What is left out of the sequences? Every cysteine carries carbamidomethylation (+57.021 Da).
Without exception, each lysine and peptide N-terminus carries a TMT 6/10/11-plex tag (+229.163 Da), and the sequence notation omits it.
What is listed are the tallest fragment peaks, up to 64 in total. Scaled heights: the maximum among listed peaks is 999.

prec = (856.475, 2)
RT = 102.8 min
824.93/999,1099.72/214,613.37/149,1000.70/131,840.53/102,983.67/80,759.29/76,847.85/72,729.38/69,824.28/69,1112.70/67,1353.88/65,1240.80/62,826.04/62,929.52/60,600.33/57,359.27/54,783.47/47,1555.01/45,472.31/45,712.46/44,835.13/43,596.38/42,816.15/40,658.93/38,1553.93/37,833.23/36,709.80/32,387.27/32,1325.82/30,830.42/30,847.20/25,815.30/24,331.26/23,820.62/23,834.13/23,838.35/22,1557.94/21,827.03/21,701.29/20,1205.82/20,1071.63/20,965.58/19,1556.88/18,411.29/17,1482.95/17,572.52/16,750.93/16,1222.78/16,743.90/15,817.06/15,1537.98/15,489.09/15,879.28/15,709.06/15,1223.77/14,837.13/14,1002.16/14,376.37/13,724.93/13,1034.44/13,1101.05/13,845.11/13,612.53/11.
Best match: ELQEEAAVPELVR (99%)
PTMs: only the fixed ones
Elemental formula: C72[13C]4H127N18[15N]O25
Monoisotopic mass: 1710.9355 Da
Intensity explained: 37%
Protein: 4-alpha-glucanotransferase (PAPYR_1866, A0ABQ8UTR8)
Location: 499-511
Organism: Paratrimastix pyriformis
Measured neutral mass: 1710.935 Da
Fragment assignments: b8 at 1099.72, y5 at 613.37, b7 at 1000.70, b5-H2O at 840.53, b4 at 729.38, y10 at 1112.70, y12 at 1353.88, y11 at 1240.80, b6 at 929.52, b3 at 600.33, b1 at 359.27, y7 at 783.47, b2 at 472.31, y5-NH3 at 596.38, y3 at 387.27, b10 at 1325.82, a5 at 830.42, a1 at 331.26

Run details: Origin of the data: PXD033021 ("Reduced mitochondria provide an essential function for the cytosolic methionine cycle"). The sample was sourced from Paratrimastix pyriformis. Conditions of this sample: material: cells; tmt channels: differential centrifugation subcellular fractions (LOPIT). Cleavage enzyme: trypsin. Fragmentation: CID; instrument: Orbitrap Fusion. Expect fragment mass errors of up to 0.5 m/z.